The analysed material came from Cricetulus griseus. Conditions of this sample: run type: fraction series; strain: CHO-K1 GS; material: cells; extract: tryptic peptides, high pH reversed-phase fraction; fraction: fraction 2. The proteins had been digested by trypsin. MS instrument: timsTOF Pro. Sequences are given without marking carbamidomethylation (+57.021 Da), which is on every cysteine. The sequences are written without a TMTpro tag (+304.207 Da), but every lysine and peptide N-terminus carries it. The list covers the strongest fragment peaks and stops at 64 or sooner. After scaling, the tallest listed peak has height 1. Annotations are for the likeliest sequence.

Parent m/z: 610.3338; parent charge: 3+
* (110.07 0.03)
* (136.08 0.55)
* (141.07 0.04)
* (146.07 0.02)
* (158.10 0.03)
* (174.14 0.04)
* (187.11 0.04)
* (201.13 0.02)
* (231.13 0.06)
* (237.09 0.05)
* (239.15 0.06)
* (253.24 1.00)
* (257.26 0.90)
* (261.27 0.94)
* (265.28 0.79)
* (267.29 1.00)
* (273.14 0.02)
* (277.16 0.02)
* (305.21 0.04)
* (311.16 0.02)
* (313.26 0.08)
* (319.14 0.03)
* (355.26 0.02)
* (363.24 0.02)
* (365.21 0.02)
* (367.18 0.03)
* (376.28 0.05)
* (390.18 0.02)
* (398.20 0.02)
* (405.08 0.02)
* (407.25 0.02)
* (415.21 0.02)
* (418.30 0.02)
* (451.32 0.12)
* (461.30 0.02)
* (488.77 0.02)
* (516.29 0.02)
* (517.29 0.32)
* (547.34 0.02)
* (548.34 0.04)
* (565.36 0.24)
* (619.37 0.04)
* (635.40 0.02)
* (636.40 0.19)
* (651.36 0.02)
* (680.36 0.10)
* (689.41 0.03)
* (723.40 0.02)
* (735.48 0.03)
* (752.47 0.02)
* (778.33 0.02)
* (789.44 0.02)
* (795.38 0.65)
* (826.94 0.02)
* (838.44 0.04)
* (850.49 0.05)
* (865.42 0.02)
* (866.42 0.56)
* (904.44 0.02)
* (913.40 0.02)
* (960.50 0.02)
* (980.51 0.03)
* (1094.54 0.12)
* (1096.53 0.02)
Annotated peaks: 451.32 y1, 565.36 y2, 636.40 y3, 850.49 y5, 517.29 b2, 680.36 b3, 795.38 b4, 866.42 b5, 1094.54 b7, 548.34 y2-NH3, 619.37 y3-NH3, 136.08 Imm-Y, 305.21 intact tag
Putative peptide: PDYDALDVANK - 0.99
PTMs: only the fixed ones; Calculated monoisotopic mass: 1827.9864 Da; Mass error: -3.7 ppm; Explained intensity: 34%; Precursor neutral mass: 1827.980 Da; Peptide ends: one end was not made by the enzyme